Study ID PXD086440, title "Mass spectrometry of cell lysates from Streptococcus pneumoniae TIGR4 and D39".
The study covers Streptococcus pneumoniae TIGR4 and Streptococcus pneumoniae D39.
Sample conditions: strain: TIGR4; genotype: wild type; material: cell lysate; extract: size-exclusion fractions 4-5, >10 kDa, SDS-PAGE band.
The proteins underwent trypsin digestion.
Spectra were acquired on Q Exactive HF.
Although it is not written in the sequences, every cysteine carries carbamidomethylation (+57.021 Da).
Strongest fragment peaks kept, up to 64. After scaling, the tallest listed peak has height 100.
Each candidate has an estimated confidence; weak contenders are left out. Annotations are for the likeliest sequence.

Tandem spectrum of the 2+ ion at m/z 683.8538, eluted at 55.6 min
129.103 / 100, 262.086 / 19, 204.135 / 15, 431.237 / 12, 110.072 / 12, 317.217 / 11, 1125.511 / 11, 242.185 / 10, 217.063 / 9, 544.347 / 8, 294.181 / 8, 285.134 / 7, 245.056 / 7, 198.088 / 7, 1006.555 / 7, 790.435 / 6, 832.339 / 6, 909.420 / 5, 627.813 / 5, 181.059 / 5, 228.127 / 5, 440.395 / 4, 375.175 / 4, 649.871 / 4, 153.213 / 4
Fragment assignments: 294.181 [y2], 431.237 [y3], 1125.511 [y9], 242.185 [b2], 129.103 [y1-H2O], 110.072 [H immonium]
ID: IKTDYSDIHFK
Assignment confidence: high, 90%
Lower-ranked matches: nothing close
Modifications: none
Theoretical neutral mass: 1365.6929 Da
Mass error: +0.1 ppm
Share of listed intensity explained: 52%
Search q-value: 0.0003
Organism: Streptococcus pneumoniae
Stretches of unproven order: I1-K2, T3-I8, F10-K11